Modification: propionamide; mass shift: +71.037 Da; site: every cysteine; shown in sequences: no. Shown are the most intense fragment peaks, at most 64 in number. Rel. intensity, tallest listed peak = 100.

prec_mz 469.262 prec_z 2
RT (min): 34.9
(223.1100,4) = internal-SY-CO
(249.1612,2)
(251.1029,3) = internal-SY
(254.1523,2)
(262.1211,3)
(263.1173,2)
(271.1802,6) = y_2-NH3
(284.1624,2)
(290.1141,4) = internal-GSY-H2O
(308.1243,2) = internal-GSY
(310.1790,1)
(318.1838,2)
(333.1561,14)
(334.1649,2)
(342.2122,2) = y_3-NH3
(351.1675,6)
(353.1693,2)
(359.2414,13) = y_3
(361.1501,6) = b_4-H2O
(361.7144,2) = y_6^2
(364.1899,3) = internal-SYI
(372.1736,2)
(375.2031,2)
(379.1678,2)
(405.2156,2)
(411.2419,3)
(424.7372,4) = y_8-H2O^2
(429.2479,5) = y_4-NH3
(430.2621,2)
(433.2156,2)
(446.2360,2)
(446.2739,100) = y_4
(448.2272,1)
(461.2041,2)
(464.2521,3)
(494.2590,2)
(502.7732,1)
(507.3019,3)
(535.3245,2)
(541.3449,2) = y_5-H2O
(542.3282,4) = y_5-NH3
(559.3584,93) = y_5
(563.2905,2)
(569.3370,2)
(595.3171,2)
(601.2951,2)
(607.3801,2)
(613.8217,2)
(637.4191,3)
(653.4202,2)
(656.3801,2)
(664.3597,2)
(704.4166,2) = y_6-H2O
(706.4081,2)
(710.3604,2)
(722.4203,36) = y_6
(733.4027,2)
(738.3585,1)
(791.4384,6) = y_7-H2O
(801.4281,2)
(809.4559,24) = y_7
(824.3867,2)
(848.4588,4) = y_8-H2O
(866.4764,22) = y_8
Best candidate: AGSYISALR, secure, 99%
Calculated mass: 936.5029 Da
Matched intensity: 78%
Precursor neutral mass: 936.509 Da
Specificity: one end was not made by the enzyme

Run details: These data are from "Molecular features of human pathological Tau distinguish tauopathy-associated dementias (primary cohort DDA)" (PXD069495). Species of origin: Homo sapiens. Sample details: material: cerebral cortex; clinical group: Alzheimer disease; extract: sarkosyl-insoluble fraction. Enzyme: trypsin. Instrument for these spectra: timsTOF Pro.